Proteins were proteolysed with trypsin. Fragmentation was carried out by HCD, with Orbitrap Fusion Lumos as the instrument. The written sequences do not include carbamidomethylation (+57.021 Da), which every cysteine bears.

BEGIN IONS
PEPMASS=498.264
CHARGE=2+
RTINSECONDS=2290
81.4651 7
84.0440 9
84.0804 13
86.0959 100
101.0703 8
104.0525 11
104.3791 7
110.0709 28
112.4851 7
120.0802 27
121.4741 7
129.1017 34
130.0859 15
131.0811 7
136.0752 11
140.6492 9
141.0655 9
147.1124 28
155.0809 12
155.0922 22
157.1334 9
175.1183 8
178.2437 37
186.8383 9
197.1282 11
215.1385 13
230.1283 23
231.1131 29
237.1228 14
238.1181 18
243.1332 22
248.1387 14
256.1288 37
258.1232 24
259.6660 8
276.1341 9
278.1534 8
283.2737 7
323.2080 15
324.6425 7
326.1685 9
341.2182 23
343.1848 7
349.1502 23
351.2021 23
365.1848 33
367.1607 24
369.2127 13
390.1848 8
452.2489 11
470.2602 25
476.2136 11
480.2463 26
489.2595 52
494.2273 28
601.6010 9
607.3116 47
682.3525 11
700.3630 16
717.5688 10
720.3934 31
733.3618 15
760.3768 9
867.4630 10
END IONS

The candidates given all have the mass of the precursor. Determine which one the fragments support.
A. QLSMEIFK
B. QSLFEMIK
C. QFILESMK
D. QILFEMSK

The answer is QFILESMK, option C. Tally of matched b and y ions: 2 for A, 2 for B, 8 for C and 4 for D.

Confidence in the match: 0.99
Peak identities:
86.0959	L/I immonium
489.2595	p-H2O++
607.3116	y5
129.1017	y1-H2O
365.1848	y3
720.3934	y6
147.1124	y1
494.2273	y4
120.0802	F immonium
258.1232	b2-H2O
243.1332	LE internal
700.3630	b6-H2O
130.0859	y1-NH3
248.1387	a2
215.1385	LE-CO internal
84.0804	K-NH3 immonium
476.2136	y4-H2O
104.0525	M immonium
867.4630	y7
276.1341	b2
84.0440	E-H2O immonium
101.0703	a1
278.1534	y2